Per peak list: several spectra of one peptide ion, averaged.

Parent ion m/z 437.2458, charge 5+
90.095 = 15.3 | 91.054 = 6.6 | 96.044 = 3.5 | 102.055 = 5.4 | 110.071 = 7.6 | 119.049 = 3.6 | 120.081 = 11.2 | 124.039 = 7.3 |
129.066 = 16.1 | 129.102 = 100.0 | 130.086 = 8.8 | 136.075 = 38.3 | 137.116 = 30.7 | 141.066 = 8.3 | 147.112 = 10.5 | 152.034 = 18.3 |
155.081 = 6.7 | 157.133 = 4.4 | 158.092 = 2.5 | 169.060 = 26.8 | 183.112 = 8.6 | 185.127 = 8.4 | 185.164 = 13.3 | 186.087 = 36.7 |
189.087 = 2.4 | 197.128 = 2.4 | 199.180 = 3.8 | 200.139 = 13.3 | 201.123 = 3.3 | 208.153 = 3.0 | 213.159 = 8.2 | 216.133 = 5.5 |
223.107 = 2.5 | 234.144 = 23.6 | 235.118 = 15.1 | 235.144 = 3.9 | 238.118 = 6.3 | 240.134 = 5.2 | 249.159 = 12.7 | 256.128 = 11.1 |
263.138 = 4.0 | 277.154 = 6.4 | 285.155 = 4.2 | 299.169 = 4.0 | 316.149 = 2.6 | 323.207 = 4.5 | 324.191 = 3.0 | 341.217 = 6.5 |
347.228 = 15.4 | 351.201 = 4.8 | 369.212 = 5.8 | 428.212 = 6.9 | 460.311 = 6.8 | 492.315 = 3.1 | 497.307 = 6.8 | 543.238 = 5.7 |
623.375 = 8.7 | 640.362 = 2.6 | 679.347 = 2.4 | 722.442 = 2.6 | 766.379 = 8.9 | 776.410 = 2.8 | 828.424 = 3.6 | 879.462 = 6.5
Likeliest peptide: PGTIKPHTK(+8.01)FESEVYILSK
Confidence in the match: near certain
Modified residues: a heavy SILAC label on K9; Calculated mass: 2181.1925 Da; Explained intensity: 48%; Bonds covered: 10 of 18; Stretches of unproven order: P1-G2, P6-E13
Assignments:
y1 +K: 147.112
y2 +S: 234.144
y3 +L: 347.228
y4 +I: 460.311
y5 +Y: 623.375
y6 +V: 722.442
b2 +PG: 155.081
b3 +T: 256.128
b4 +I: 369.212
b5 +K: 497.307
b5 2+: 249.159
y1-H2O: 129.102
y1-NH3: 130.086
y2-H2O: 216.133
b3-H2O: 238.118
b4-H2O: 351.201
a4: 341.217
internal SEV: 316.149
immonium E: 102.055
immonium H: 110.071
immonium F: 120.081
immonium Y: 136.075
y2 iso1: 235.144

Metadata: Origin (species): Escherichia coli. Note that fragmentation was by HCD.